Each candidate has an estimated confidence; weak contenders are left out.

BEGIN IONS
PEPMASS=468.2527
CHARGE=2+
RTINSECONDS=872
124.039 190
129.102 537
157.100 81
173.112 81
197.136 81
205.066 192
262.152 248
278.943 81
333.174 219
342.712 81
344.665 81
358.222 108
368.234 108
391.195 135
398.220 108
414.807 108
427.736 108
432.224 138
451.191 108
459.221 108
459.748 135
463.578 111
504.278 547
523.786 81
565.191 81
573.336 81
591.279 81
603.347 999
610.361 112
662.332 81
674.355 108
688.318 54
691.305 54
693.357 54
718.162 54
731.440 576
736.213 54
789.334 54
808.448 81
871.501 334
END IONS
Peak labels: 262.152 = y2 +SR, 391.195 = y3 +E, 504.278 = y4 +I, 603.347 = y5 +V, 731.440 = y6 +K, 205.066 = b2 +GM[Oxidation], 432.224 = b4 +KV, 674.355 = b6 +IE, 610.361 = b6-CH4SO
Best candidate: GM[Oxidation]KVIESR
Estimated probability: 99%
Not ruled out: nothing close
Modifications: oxidation on M2
Calculated mass: 934.4906 Da
Error: +0.3 ppm
Matched intensity: 46%
Backbone bonds with an ion: 5 of 7
Source protein: Tropomyosin alpha-1 chain (TPM1, P09493)
Organism: Homo sapiens

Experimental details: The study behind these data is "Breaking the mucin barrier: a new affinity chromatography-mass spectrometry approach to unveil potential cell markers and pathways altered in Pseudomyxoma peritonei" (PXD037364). Species listed for the study: Homo sapiens and Trypanosoma cruzi cruzi. The protease here was trypsin. These spectra were measured on TripleTOF 6600.